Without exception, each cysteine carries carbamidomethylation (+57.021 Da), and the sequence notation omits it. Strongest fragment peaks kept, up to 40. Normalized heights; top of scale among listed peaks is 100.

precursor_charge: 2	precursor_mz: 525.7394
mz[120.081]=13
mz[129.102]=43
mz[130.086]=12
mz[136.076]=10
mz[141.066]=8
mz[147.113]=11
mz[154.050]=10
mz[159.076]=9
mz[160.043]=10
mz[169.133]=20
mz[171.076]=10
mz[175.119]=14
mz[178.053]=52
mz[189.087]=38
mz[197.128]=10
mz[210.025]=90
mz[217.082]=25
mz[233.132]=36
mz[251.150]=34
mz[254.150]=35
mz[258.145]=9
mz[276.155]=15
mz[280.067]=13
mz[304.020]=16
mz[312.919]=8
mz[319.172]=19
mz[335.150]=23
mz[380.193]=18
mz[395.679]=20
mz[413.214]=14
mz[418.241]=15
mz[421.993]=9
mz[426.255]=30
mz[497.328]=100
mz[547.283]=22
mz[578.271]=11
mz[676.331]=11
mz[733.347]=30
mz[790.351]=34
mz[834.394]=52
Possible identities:
  SETGEEVGSR - 0.99
Formula: C40H67N13O20 | Precursor mass error: +1.6 ppm | Bond coverage: 7 of 9 | Source protein: Zona pellucida sperm-binding protein 2 (ZP2, Q05996) | Protein positions: 689-698 | Measured neutral mass: 1049.464 Da | Order taken from the database: S1-E2, G8-S9
Assignments:
mz[120.081]=13 "n/a"
mz[129.102]=43 "n/a"
mz[130.086]=12 "n/a"
mz[136.076]=10 "n/a"
mz[141.066]=8 "n/a"
mz[147.113]=11 "n/a"
mz[154.050]=10 "n/a"
mz[159.076]=9 "n/a"
mz[160.043]=10 "n/a"
mz[169.133]=20 "n/a"
mz[171.076]=10 "n/a"
mz[175.119]=14 "y1"
mz[178.053]=52 "n/a"
mz[189.087]=38 "a2"
mz[197.128]=10 "n/a"
mz[210.025]=90 "n/a"
mz[217.082]=25 "b2"
mz[233.132]=36 "n/a"
mz[251.150]=34 "n/a"
mz[254.150]=35 "n/a"
mz[258.145]=9 "n/a"
mz[276.155]=15 "n/a"
mz[280.067]=13 "n/a"
mz[304.020]=16 "n/a"
mz[312.919]=8 "n/a"
mz[319.172]=19 "y3"
mz[335.150]=23 "n/a"
mz[380.193]=18 "n/a"
mz[395.679]=20 "n/a"
mz[413.214]=14 "n/a"
mz[418.241]=15 "y4"
mz[421.993]=9 "n/a"
mz[426.255]=30 "n/a"
mz[497.328]=100 "n/a"
mz[547.283]=22 "y5"
mz[578.271]=11 "n/a"
mz[676.331]=11 "y6"
mz[733.347]=30 "y7"
mz[790.351]=34 "n/a"
mz[834.394]=52 "y8"

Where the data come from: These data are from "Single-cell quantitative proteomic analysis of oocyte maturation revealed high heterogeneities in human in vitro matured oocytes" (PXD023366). The biological source of the sample is Homo sapiens. Experimental condition: material: oocyte (single cell); time: germinal vesicle stage; treatment: none (immature). The enzyme used for digestion was trypsin. Run on Q Exactive HF, fragmented with HCD.